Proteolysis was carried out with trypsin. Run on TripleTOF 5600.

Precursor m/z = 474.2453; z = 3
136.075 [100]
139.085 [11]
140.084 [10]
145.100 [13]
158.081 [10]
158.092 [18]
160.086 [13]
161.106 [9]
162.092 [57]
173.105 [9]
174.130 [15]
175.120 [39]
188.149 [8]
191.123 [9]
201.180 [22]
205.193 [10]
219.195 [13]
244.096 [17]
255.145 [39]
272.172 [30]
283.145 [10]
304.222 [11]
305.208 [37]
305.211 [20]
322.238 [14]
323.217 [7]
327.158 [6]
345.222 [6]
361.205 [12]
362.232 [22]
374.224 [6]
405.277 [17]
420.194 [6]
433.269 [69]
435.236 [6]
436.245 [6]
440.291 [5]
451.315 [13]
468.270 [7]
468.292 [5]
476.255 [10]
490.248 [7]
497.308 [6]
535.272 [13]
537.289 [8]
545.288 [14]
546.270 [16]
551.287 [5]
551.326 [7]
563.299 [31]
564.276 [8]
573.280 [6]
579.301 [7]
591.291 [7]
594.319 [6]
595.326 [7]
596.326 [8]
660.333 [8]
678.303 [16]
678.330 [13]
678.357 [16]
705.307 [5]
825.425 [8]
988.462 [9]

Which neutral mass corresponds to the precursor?
M = (m/z − 1.00728) × 3 = 1419.714 Da.

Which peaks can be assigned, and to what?
- y1 +R, 175.120
- y2 +P, 272.172
- y3 +Y, 435.236
- y4 +Q, 563.299
- y5 +D, 678.330
- y7 +YF, 988.462
- b1 +(itraq8)-Q, 433.269
- b2 +Y, 596.326
- y1-NH3, 158.092
- y2-NH3, 255.145
- y4-H2O, 545.288
- y4-NH3, 546.270
- b2-NH3, 579.301
- a1, 405.277
- immonium Y, 136.075
- whole tag, 305.211

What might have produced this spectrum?
* (itraq8)-QYFDQYPR, 99%

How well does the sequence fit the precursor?
Since the calculated m/z is 474.2436, the error works out to +3.6 ppm.

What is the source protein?
Tight junction protein 1 (TJP1, A0ABI7WLL3), residues 1416 to 1423.

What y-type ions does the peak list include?
y1, y2, y3, y4, y5 and y7.

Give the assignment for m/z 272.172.
Peak at m/z 272.172, assigned y2: the last 2 residues (PR), charge 1+.